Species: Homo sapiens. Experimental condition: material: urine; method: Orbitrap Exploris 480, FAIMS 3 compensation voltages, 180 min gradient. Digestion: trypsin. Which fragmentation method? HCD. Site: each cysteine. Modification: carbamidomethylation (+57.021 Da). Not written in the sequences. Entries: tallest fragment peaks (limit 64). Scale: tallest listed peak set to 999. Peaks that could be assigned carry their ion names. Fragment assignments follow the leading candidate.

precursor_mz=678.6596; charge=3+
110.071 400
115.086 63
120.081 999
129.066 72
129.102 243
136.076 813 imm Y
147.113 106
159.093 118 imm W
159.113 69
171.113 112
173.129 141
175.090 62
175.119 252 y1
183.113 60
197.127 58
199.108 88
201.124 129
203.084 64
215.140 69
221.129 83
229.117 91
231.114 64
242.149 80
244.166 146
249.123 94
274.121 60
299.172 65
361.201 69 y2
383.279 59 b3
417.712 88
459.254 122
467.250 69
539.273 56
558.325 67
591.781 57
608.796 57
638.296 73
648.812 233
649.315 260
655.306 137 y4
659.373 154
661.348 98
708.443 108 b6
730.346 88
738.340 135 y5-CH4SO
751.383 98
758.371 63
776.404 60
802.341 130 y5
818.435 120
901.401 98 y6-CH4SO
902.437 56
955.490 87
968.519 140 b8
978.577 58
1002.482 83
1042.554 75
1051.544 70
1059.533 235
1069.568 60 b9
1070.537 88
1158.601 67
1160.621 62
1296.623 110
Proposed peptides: {"ILRPEVMETYM[Oxidation]YMWR": "95%"}
PTMs: oxidation on M11 | Chemical formula: C92H140N22O24S3 | Error: -0.2 ppm | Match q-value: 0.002 | Protein match: Mannosyl-oligosaccharide 1,2-alpha-mannosidase IA (MAN1A1, P33908) | Taxon: Homo sapiens | Order not shown by the fragments: I1-R3, P4-V6, M7-E8, Y12-M13